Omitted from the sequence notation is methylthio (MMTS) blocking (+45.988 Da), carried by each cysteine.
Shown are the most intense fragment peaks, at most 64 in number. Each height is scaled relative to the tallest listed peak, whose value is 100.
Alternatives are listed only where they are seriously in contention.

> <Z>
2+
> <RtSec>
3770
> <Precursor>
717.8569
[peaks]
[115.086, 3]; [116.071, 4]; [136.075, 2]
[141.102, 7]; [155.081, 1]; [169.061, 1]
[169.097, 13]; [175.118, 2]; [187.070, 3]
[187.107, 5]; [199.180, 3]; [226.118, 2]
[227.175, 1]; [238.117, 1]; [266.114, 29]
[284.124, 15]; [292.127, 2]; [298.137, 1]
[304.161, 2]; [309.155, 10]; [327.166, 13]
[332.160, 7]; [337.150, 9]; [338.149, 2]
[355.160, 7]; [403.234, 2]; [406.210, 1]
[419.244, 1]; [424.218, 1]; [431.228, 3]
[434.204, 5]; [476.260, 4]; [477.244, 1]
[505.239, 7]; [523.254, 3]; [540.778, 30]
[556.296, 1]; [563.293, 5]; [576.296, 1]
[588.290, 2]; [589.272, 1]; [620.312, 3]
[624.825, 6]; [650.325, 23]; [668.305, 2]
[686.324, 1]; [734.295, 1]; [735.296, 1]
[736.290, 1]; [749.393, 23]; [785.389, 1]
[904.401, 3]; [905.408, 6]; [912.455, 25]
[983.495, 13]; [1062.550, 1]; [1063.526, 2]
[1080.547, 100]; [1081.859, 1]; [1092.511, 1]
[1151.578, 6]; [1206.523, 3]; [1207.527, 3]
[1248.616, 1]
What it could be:
- EGPAPAYVSSGPFR | 99%
Mods: none
Theoretical neutral mass: 1433.6939 Da
Intensity explained: 86%
Bond coverage: 11 of 13
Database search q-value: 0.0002
Taxon: Rattus norvegicus
Measured neutral mass: 1433.699 Da
Annotated peaks: 175.118 -> y1+; 419.244 -> y3+; 476.260 -> y4+; 563.293 -> y5+; 650.325 -> y6+; 749.393 -> y7+; 912.455 -> y8+; 983.495 -> y9+; 1080.547 -> y10+; 540.778 -> y10++; 1151.578 -> y11+; 576.296 -> y11++; 1248.616 -> y12+; 624.825 -> y12++; 187.070 -> b2+; 284.124 -> b3+; 355.160 -> b4+; 523.254 -> b6+; 686.324 -> b7+; 785.389 -> b8+; 1062.550 -> y10-H2O+; 1063.526 -> y10-NH3+; 169.061 -> b2-H2O+; 266.114 -> b3-H2O+; 337.150 -> b4-H2O+; 434.204 -> b5-H2O+; 505.239 -> b6-H2O+; 668.305 -> b7-H2O+; 327.166 -> a4+; 141.102 -> int PA-CO; 155.081 -> int GP; 169.097 -> int PA; 187.107 -> int VS; 226.118 -> int GPA; 332.160 -> int PAY; 431.228 -> int PAYV; 136.075 -> imm. Y

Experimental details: Taxon: Rattus norvegicus. Sample conditions: strain: BXH6 recombinant inbred; material: liver; genotype: Tuft1 nonsense mutant. Protease for the digest: trypsin. Run on Orbitrap Exploris 480, fragmented with HCD.